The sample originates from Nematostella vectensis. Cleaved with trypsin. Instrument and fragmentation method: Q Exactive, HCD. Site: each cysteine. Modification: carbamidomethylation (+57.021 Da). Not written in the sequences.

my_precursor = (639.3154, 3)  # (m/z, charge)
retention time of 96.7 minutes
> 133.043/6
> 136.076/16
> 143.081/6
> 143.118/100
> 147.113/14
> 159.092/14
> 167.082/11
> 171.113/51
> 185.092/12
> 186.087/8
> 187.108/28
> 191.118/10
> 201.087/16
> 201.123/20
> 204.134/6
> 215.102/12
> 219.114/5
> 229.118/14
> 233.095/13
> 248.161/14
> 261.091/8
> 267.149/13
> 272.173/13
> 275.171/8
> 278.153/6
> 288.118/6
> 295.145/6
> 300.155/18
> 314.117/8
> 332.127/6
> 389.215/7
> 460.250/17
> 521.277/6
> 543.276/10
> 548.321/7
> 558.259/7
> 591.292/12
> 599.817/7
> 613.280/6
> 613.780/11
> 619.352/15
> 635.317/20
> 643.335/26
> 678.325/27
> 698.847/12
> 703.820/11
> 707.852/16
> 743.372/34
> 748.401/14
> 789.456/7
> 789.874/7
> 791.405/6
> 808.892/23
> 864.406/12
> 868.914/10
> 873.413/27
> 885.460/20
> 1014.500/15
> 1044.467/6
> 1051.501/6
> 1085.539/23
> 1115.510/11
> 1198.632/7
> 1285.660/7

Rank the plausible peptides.
AVEMAESLAEHINCLTK, almost certain

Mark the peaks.
133.043 is imm(C(cam)), 143.118 is a2, 147.113 is y1, 171.113 is b2, 201.087 is int AE, 201.123 is int SL, 229.118 is int VE, 233.095 is int EM-CO, 248.161 is y2, 261.091 is int EM, 288.118 is int AES, 300.155 is b3, 314.117 is int EMA-H2O, 332.127 is int EMA, 521.277 is y4, 543.276 is y9++, 599.817 is y10++, 635.317 is y5, 643.335 is y11++, 698.847 is y12-H2O++, 707.852 is y12++, 743.372 is y13++, 748.401 is y6, 808.892 is y14++, 864.406 is y15-H2O++, 873.413 is y15++, 885.460 is y7, 1014.500 is y8, 1085.539 is y9, 1198.632 is y10, 1285.660 is y11